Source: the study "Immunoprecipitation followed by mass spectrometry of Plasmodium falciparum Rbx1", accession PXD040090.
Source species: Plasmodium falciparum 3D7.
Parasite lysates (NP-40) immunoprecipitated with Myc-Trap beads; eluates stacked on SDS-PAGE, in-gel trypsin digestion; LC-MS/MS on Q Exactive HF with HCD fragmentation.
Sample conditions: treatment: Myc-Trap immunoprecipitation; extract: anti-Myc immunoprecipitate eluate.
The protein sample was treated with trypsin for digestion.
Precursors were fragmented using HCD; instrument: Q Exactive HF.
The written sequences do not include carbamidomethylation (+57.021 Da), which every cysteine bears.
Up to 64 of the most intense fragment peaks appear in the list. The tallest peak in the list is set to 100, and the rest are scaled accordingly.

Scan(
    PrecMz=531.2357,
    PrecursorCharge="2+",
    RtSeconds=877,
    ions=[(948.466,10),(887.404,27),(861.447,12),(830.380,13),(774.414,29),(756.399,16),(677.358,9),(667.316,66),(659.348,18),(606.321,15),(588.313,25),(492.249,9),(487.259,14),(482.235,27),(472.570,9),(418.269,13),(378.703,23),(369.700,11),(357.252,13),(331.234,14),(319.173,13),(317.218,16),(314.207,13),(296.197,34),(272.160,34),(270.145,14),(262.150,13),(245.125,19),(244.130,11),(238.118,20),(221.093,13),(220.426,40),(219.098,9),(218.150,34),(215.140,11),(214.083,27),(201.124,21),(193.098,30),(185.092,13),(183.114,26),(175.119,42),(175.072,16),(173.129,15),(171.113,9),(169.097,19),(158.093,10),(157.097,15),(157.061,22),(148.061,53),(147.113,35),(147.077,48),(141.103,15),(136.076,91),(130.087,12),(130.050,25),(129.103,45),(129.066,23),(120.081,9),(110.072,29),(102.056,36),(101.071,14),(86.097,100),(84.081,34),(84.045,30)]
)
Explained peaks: 175.119 (y1 +R) | 262.150 (y2 +S) | 319.173 (y3 +G) | 482.235 (y4 +Y) | 667.316 (y6 +GQ) | 830.380 (y7 +Y) | 887.404 (y8 +G) | 175.072 (b2 +SS) | 158.093 (y1-NH3) | 245.125 (y2-NH3) | 157.061 (b2-H2O) | 214.083 (b3-H2O) | 147.077 (a2) | 84.045 (imm. Q-NH3) | 101.071 (imm. Q) | 136.076 (imm. Y)
Best match: SSGYGQYGSR
ID confidence: 99%
Other candidates: none
Mods: none; Matched intensity: 31%; Bond coverage: 7 of 9; Protein: Filaggrin-2 (FLG2, Q5D862); Location: 553-562; Organism: Homo sapiens; Order not shown by the fragments: G5-Q6